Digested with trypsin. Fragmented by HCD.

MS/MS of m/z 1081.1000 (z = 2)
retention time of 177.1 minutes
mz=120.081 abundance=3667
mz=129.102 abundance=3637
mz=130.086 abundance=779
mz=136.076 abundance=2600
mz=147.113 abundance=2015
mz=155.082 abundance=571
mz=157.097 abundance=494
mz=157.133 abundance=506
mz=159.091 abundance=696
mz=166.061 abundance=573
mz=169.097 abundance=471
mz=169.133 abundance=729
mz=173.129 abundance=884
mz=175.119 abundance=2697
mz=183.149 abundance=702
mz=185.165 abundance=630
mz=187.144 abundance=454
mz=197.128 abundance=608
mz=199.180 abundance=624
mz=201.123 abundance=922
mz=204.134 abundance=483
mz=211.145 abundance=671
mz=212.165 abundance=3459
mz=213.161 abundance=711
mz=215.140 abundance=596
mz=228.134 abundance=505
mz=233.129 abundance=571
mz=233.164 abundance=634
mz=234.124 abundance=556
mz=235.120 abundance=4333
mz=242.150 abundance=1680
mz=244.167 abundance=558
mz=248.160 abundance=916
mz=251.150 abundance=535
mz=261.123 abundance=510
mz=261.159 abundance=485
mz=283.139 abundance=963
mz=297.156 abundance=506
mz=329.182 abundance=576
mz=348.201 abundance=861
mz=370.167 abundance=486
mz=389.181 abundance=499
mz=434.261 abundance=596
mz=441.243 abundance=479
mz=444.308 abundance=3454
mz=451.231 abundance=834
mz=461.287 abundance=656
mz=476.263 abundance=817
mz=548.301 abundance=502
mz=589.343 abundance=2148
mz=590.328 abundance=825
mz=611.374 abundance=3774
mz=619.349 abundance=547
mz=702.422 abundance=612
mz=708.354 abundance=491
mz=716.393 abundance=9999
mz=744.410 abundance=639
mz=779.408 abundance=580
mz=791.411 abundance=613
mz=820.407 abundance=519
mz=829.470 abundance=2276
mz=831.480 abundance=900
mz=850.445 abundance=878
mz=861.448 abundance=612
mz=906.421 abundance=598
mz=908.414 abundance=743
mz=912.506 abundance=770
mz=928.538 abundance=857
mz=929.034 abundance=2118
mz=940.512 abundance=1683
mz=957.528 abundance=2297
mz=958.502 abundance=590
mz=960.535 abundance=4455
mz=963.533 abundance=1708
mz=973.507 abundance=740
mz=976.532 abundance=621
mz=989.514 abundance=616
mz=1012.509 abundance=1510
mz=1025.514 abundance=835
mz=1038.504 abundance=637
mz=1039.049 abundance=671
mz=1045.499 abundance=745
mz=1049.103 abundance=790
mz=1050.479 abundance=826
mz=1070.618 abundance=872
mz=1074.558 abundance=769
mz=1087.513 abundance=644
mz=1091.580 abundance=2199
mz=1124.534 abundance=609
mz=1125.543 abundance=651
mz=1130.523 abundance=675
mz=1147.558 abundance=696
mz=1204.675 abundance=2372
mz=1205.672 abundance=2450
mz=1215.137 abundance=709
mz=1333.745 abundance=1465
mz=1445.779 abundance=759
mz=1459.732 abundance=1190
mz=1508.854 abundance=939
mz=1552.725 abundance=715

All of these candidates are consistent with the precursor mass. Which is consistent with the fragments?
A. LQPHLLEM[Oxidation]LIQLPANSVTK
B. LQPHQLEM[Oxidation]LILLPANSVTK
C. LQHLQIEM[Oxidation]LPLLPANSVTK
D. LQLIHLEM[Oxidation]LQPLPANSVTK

A

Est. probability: 0.99
Identified fragments: 129.102 y1-H2O; 130.086 y1-NH3; 147.113 y1; 242.150 b2; 248.160 y2; 283.139 PAN internal; 348.201 PHL internal; 434.261 y4; 461.287 PHLL internal; 476.263 b4; 548.301 y5; 589.343 b5; 590.328 PHLLE internal; 619.349 y6; 702.422 b6; 716.393 y7; 829.470 y8; 831.480 b7; 928.538 y17-CH4SO^2; 940.512 y9-NH3; 957.528 y9; 960.535 y17^2; 1049.103 precursor-CH4SO^2; 1070.618 y10; 1074.558 b9-NH3; 1091.580 b9; 1204.675 b10; 1205.672 b10 M+1